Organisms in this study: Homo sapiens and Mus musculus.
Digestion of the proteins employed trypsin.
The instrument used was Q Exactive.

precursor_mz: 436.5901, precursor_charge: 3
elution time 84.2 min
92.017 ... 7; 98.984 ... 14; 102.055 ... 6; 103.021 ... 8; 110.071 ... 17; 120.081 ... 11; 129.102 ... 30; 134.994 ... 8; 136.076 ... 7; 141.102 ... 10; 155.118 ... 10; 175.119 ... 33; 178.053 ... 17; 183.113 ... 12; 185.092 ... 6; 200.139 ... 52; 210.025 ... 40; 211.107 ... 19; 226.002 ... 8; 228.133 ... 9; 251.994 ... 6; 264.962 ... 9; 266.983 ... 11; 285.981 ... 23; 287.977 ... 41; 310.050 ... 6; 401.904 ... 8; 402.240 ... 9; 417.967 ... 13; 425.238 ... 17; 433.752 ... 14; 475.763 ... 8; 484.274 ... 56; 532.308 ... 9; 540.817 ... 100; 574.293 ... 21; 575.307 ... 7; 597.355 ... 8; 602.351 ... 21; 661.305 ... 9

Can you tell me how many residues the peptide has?
11 residues.

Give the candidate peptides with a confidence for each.
NLLTGLVRHER
Est. probability: 0.99

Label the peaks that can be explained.
175.12,y1
433.75,y7++
484.27,y8++
540.82,y9++
597.36,y10++
228.13,b2
475.76,y8-NH3++
532.31,y9-NH3++
211.11,b2-NH3
425.24,b4-NH3
200.14,a2
102.06,imm E
110.07,imm H

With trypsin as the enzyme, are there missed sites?
Cleavage was missed after R8, for a total of 1.